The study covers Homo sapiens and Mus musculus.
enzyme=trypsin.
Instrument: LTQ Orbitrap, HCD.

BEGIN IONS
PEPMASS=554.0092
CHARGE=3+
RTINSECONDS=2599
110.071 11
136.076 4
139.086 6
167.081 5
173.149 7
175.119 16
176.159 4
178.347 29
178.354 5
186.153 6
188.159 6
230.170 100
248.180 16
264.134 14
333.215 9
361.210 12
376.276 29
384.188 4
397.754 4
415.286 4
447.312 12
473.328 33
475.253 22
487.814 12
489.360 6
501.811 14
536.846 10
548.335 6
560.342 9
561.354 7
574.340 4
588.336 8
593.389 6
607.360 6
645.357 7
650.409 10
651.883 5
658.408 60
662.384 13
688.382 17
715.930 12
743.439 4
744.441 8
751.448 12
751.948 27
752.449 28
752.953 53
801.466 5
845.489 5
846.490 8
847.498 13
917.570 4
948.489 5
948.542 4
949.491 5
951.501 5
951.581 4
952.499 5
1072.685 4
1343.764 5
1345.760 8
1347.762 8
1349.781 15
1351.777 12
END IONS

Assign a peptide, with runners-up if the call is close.
[+229.1629]-MNIGK[+229.1629]PNAK[+229.1629]
Chance of being right: 0.99

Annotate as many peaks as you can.
376.276 = y1; 447.312 = y2; 561.354 = y3; 658.408 = y4; 1072.685 = y6; 536.846 = y6(2+); 593.389 = y7(2+); 650.409 = y8(2+); 361.210 = b1; 475.253 = b2; 588.336 = b3; 645.357 = b4; 501.811 = b5(2+); 607.360 = b7(2+); 333.215 = a1; 560.342 = a3; 548.335 = precursor-NH3(3+); 230.170 = tag ion

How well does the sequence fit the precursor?
Since the calculated m/z is 554.0110, the error works out to -3.2 ppm.